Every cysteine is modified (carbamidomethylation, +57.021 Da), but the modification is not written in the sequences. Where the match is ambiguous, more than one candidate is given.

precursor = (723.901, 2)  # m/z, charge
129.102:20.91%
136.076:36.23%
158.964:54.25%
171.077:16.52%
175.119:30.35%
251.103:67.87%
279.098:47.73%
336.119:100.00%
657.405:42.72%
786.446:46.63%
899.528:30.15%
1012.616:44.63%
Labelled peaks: 175.119 y1, 657.405 y7, 786.446 y8, 899.528 y9, 1012.616 y10, 279.098 b2, 336.119 b3, 251.103 a2, 136.076 imm(Y)
Interpretation: DYGVLLEGAGLALR, probability 0.99
Elemental formula: C65H107N17O20; Monoisotopic mass: 1445.7878 Da; Bonds covered: 7 of 13; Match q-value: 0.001; Precursor neutral mass: 1445.787 Da; Residues whose order the peaks leave open: D1-Y2, G8-L13

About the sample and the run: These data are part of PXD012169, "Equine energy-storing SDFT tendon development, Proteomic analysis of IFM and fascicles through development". Derived from Equus caballus. Sample conditions: material: superficial digital flexor tendon interfascicular matrix; time: 1-2 years. Enzyme used for proteolysis: trypsin. For these measurements the instrument was Q Exactive.